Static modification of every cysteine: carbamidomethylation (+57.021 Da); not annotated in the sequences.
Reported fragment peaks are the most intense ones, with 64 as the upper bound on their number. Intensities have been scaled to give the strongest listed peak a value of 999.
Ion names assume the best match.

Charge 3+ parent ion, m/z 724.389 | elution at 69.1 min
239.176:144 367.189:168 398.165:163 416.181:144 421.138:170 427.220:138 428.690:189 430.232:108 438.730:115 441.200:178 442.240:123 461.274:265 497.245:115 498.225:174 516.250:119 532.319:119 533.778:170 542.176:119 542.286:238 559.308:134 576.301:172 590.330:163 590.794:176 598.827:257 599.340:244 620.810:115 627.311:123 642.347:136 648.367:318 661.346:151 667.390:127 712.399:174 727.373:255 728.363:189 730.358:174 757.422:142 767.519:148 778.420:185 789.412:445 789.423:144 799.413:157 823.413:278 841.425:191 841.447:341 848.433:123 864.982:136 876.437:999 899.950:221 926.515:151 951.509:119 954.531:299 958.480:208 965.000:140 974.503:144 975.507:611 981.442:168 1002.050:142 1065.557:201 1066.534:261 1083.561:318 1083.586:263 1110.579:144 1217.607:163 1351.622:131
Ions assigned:
y4: 461.274
y5 +A: 532.319
y6 +E: 661.346
y8 +GA: 789.412
y9 +S: 876.437
y9^2: 438.730
y10 +V: 975.507
b7: 728.363
b8 +I: 841.447
b9 +L: 954.531
b10 +E: 1083.561
y10-17: 958.480
y15-17^2: 778.420
b10-18: 1065.557
b10-17: 1066.534
Peptide: QAAITNEILEIVSGAEALKNS (confidence 99%)
Share of listed intensity explained: 37%; Bonds covered: 10 of 20; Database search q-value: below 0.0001; Protein match: ATP synthase gamma chain (atpG, A0A3M7LA47); Species: Chryseobacterium nematophagum; Stretches of unproven order: Q1-E7, G14-A15, L18-S21

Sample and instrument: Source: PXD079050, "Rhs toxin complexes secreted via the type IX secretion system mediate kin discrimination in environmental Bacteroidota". Sample species: Chryseobacterium nematophagum. Conditions of this sample: material: culture supernatant (secreted proteins); genotype: wild type; time: overnight culture; extract: TCA precipitation. The digesting enzyme was trypsin. Which instrument? timsTOF HT.